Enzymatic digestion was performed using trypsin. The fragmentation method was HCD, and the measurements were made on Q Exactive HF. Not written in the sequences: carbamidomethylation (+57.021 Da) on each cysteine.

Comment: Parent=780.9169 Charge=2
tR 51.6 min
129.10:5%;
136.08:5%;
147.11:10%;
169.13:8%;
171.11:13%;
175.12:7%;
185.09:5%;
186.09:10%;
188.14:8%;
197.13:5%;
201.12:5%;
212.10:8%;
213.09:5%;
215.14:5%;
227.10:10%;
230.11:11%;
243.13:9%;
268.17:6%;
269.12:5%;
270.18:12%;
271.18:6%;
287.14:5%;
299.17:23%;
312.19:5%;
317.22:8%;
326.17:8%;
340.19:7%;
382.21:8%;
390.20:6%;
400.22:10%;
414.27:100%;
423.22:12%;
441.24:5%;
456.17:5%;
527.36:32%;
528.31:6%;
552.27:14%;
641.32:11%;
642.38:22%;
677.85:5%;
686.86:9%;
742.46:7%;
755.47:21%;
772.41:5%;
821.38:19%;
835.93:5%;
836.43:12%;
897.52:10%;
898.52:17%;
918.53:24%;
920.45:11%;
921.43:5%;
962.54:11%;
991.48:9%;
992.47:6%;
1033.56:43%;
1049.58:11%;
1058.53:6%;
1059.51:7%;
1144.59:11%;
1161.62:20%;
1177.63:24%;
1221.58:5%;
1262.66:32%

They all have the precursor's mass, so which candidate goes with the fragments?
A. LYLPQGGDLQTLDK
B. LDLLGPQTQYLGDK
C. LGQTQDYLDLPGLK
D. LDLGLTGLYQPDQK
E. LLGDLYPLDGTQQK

C, which is LGQTQDYLDLPGLK. How many b and y ions match? 1 for A, 1 for B, 13 for C, 2 for D and 2 for E.

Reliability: very strong, 99%
Annotation: y1-H2O+ (129.10); imm(Y) (136.08); y1+ (147.11); b2+ (171.11); int. GQ (186.09); int. QT-H2O (212.10); int. QT (230.11); int. LPG (268.17); int. GQT-H2O (269.12); a3+ (271.18); int. GQT (287.14); b3+ (299.17); y3+ (317.22); int. DLP (326.17); b4-H2O+ (382.21); b4+ (400.22); y4+ (414.27); y5+ (527.36); y6+ (642.38); y12-H2O++ (686.86); y7+ (755.47); y8+ (918.53); y9+ (1033.56); y10-NH3+ (1144.59); y10+ (1161.62); y11+ (1262.66)
Probable co-eluting peptide: VGIIGASGYGGIQLVR/2 at m/z 780.45, with y1+ (175.12); b3+ (270.18); y7+ (742.46); y9+ (962.54); y10+ (1049.58); y12+ (1177.63)